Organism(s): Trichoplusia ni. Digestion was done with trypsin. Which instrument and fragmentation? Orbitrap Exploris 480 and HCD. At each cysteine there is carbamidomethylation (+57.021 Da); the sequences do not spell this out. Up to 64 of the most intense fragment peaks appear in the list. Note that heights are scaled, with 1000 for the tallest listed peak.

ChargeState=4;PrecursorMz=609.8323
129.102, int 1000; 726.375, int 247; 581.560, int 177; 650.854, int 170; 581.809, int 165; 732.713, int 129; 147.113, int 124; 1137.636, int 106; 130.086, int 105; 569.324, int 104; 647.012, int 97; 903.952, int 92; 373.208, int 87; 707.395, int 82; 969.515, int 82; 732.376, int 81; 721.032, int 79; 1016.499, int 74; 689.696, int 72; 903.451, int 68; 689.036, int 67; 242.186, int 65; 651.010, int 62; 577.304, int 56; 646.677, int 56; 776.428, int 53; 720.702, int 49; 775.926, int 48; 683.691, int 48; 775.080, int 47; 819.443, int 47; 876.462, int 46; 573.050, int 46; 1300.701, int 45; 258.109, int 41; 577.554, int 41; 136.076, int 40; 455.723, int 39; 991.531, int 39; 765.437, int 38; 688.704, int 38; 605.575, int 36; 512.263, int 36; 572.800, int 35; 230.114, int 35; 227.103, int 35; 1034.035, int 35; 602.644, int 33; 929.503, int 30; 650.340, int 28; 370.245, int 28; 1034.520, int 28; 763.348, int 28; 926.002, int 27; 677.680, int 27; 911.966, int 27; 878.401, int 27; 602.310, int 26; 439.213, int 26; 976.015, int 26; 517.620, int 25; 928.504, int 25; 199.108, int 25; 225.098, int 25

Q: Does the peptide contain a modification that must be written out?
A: Nope.

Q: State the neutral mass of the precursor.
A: Mass (neutral) 2435.300 Da, computed as (m/z − 1.00728) × 4.

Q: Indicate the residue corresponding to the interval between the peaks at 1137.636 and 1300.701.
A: The gap is 163.065, which matches tyrosine (Y), residue mass 163.063.

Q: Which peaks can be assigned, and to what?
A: y1 +K (147.113), y3 +PE (373.208), y10 (1137.636), y10^2 (569.324), y11 +Y (1300.701), y11^2 (650.854), y12^2 +I (707.395), y13^2 +H (775.926), y13^3 (517.620), y14^2 +S (819.443), y15^2 +N (876.462), y17^2 +SV (969.515), y17^3 (646.677), y18^2 +E (1034.035), y18^3 (689.696), y19^3 +Q (732.376), y20^3 +K (775.080), y20^4 (581.560), b2 +IK (242.186), b3 +Q (370.245), b9^2 (512.263), b11^2 +IY (650.340), b16^2 (926.002), b18^3 +VN (688.704), y1-H2O (129.102), y1-NH3 (130.086), prec-NH3^4 (605.575), imm(Y) (136.076), y20^4+i (581.809), y17^3+i (647.012), b18^3+i (689.036), y19^3+i (732.713), y13^2+i (776.428)

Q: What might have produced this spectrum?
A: IKQESVNSHIYPAIRNVNPEK
Assignment confidence: very strong